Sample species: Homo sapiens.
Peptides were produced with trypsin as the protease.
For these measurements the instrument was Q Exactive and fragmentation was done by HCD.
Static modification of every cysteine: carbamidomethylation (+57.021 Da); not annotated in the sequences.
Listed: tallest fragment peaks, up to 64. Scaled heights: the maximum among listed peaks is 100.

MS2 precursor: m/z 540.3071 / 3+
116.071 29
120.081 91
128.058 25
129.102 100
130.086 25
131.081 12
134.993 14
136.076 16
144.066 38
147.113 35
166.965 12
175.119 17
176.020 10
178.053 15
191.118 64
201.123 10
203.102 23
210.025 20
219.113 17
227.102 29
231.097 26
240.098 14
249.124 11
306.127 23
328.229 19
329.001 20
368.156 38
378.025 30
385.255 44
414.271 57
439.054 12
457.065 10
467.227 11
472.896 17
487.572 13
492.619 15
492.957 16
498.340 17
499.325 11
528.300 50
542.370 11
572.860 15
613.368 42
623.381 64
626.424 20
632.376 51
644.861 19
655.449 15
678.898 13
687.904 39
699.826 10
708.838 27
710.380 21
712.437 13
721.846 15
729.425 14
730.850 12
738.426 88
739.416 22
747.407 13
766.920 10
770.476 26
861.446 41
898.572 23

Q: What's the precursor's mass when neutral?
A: It is 1617.899 Da, since (m/z − 1.00728) × 3 gives that value.

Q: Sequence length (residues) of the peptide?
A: Residues: 14.

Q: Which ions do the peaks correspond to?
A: 116.071 a1, 120.081 imm(F), 129.102 y1-H2O, 130.086 y1-NH3, 144.066 b1, 147.113 y1, 227.102 b2-H2O, 328.229 y6++, 414.271 y4, 492.619 y13+++, 492.957 y13+++ M+1, 499.325 y9++, 542.370 y5, 572.860 y10++, 623.381 y11++, 655.449 y6, 678.898 y12-H2O++, 687.904 y12++, 729.425 y13-H2O++, 738.426 y13++, 770.476 y7, 898.572 y8

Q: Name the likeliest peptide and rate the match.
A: [Acetyl]-TTETFVKDIKPGLK, probability 99%